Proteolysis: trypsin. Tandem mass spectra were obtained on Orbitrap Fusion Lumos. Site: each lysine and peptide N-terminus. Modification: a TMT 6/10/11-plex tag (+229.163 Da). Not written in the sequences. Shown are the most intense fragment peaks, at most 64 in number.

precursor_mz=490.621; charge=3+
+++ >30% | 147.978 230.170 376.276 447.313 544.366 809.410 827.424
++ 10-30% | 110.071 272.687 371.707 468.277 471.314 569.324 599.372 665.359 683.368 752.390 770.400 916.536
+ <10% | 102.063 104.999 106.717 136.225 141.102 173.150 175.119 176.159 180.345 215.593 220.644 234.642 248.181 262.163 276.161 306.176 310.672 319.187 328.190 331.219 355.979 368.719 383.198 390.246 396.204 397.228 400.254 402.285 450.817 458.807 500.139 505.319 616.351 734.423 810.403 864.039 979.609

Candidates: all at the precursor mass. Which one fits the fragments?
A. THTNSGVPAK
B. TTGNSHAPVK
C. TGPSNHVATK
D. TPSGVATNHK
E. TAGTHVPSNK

Option A.

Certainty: 0.99
Annotation:
- 376.276: y1
- 447.313: y2
- 544.366: y3
- 272.687: y3^2
- 331.219: b1
- 468.277: b2
- 234.642: b2^2
- 569.324: b3
- 683.368: b4
- 770.400: b5
- 827.424: b6
- 276.161: b3-H2O^2
- 665.359: b4-H2O
- 752.390: b5-H2O
- 809.410: b6-H2O
- 110.071: imm H
- 230.170: intact tag